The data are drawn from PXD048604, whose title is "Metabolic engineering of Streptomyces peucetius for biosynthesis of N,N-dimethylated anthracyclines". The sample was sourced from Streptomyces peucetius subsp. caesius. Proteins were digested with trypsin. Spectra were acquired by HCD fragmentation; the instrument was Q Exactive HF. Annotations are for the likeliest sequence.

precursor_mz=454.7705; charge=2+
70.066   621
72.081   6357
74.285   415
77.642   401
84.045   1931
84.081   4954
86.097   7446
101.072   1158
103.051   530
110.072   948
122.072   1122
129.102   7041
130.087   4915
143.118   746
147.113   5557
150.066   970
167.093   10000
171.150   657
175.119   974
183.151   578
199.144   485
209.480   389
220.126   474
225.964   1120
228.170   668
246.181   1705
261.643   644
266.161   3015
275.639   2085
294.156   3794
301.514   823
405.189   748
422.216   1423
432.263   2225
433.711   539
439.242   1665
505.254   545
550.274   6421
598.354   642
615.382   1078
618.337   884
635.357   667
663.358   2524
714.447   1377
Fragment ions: 72.081 -> Imm-V; 84.045 -> Imm-Q-NH3; 84.081 -> Imm-K-NH3; 86.097 -> Imm-L/I; 101.072 -> Imm-Q; 110.072 -> Imm-H; 129.102 -> y1-H2O+; 130.087 -> y1-NH3+; 147.113 -> y1+; 167.093 -> a1+; 228.170 -> y2-H2O+; 246.181 -> y2+; 266.161 -> a2+; 275.639 -> b4++; 294.156 -> b2+; 405.189 -> b3-NH3+; 422.216 -> b3+; 550.274 -> b4+; 598.354 -> y5-NH3+; 615.382 -> y5+; 663.358 -> b5+; 714.447 -> y6+
Rank 1: [Carbamidomethyl]-HVQQLVK
Posterior probability: 0.60
Other possibilities: H[Carbamidomethyl]VQQLVK - 0.30
These differ only in where the modification sits.
Protein: Isocitrate dehydrogenase [NADP] (OGH68_02870, A0ABY6I0M4); Protein positions: 587-593; Protein's organism: Streptomyces peucetius; Neutral mass: 907.526 Da